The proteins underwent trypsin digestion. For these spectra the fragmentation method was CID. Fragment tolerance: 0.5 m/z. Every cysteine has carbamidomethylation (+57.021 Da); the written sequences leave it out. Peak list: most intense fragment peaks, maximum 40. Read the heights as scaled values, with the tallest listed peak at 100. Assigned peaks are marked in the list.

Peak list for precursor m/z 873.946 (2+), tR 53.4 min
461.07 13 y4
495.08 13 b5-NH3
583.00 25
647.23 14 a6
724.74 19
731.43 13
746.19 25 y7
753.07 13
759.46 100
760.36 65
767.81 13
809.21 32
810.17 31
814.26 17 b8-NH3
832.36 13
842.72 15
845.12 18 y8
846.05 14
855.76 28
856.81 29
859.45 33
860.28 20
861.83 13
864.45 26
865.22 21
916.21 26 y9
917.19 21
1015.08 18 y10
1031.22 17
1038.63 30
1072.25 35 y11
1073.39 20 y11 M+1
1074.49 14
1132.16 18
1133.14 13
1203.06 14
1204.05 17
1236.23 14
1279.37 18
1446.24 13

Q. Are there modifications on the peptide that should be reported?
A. None.

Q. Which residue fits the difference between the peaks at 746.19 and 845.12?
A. The peaks are 98.93 apart, matching valine (V) with residue mass 99.07.

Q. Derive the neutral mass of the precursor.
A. With 1.00728 as the proton mass, (m/z − 1.00728) × 2 = 1745.877 Da.

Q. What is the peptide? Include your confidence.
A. QALQAYGVAVDAVCPGK (confident)

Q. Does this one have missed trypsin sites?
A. Count: 0.

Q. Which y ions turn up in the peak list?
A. y4, y7, y8, y9, y10 and y11.

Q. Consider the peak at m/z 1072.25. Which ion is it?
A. The identity of the m/z 1072.25 peak is y11: the last 11 residues (GVAVDAVCPGK), charge 1+.